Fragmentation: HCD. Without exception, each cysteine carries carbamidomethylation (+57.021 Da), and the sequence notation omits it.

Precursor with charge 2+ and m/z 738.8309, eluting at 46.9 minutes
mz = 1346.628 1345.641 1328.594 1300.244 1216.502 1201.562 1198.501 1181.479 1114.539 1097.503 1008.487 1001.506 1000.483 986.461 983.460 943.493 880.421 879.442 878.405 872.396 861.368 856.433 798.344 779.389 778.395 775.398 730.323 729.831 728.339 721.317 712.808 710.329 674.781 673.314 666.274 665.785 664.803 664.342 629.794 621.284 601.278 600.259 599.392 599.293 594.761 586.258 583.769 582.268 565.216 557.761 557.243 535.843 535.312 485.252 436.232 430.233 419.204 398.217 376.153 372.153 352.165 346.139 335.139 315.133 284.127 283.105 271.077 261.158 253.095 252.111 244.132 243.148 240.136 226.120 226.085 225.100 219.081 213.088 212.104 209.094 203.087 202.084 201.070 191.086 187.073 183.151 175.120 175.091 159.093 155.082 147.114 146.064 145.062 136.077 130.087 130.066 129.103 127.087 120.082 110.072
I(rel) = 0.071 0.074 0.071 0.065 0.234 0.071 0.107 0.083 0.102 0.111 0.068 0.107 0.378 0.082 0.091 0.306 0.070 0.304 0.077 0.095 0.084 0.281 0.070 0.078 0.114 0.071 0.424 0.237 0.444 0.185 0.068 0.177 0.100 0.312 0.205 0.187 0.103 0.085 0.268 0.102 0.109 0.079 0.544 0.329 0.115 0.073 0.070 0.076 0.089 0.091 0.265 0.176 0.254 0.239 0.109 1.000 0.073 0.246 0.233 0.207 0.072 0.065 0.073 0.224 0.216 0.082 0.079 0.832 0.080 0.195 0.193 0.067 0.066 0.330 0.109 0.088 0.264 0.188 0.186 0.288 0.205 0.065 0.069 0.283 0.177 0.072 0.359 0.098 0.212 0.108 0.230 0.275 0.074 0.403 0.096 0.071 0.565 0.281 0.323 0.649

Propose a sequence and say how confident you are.
MSGSNGSKENSHNK
Posterior probability: 0.99
Lower-ranked matches: -

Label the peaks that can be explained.
immonium H = 110.072 | y1-18 = 129.103 | y1-17 = 130.087 | y1 = 147.114 | a2 = 191.086 | b2-18 = 201.070 | b2 = 219.081 | y2-18 = 243.148 | y2-17 = 244.132 | y2 = 261.158 | internal SGSN = 346.139 | y3 = 398.217 | y4 = 485.252 | y10^2 = 557.761 | y5-17 = 582.268 | y5 = 599.293 | y11^2 = 601.278 | y12-17^2 = 621.284 | y12^2 = 629.794 | y13-17^2 = 664.803 | b13^2 = 665.785 | y13^2 = 673.314 | y6-18 = 710.329 | y6 = 728.339 | precursor-18^2 = 729.831 | precursor-17^2 = 730.323 | y7 = 856.433 | y9-17 = 983.460 | y9 = 1000.483 | y10-17 = 1097.503 | y10 = 1114.539 | b12-18 = 1198.501 | y11 = 1201.562 | b12 = 1216.502 | y13-17 = 1328.594 | y13 = 1345.641

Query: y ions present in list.
y1, y2, y3, y4, y5, y6, y7, y9, y10, y11, y12 and y13.

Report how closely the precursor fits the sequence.
Compared with the calculated m/z (738.8284), the error amounts to +3.3 ppm.

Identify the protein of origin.
ADP-ribose pyrophosphatase, mitochondrial (NUDT9, Q9BW91), residues 51 to 64.

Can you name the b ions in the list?
b2, b12 and b13.